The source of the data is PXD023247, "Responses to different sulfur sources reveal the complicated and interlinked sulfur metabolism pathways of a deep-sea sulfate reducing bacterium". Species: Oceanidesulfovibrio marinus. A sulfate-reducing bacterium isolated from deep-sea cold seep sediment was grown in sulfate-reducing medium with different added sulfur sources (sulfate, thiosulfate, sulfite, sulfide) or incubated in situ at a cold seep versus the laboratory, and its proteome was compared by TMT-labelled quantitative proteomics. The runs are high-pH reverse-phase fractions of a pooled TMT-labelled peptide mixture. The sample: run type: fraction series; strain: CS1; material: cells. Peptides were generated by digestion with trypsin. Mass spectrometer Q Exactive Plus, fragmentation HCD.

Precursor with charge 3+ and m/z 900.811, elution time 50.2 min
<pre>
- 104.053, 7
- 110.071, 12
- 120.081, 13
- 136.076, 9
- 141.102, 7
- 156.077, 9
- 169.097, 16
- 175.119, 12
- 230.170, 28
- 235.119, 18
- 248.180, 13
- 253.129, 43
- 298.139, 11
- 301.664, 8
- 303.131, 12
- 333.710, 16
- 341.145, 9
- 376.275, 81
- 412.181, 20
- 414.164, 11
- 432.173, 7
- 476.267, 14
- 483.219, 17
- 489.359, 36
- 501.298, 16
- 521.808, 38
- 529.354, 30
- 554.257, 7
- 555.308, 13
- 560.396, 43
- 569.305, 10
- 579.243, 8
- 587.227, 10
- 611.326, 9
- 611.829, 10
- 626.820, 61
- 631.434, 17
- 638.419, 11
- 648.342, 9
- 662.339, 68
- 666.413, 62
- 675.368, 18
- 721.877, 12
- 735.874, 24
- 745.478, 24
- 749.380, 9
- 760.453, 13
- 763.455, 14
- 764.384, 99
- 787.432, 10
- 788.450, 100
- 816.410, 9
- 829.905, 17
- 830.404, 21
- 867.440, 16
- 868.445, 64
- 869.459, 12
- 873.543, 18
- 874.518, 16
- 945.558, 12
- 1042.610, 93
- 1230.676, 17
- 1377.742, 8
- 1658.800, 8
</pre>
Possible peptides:
- [+229.1629]-SVLHPMGWDAFGMPAENAAIK[+229.1629] - almost certain
Intensity explained: 67%
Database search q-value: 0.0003
Peptide ends: one end was not made by the enzyme
Order not fixed by the main ion series: S1-L3, P5-G7
Fragment assignments: 764.384: b12²⁺, 1042.610: y8, 376.275: y1, 662.339: b10²⁺, 666.413: b4, 626.820: b9²⁺, 560.396: y3, 521.808: y8²⁺, 489.359: y2, 529.354: b3, 230.170: intact tag, 735.874: b11²⁺, 745.478: y5, 830.404: b13²⁺+i, 412.181: int PAEN, 235.119: int HP, 631.434: y4, 829.905: b13²⁺, 1230.676: y10, 483.219: int PAENA, 169.097: int PA, 333.710: b4²⁺, 874.518: y6, 476.267: b7²⁺, 120.081: F immonium, 110.071: H immonium, 945.558: y7, 298.139: int PAE, 638.419: a4, 569.305: b8²⁺, 587.227: int PMGWD, 1377.742: y11, 1658.800: b13, 141.102: int PA-CO, 104.053: M immonium, 554.257: int PAENAA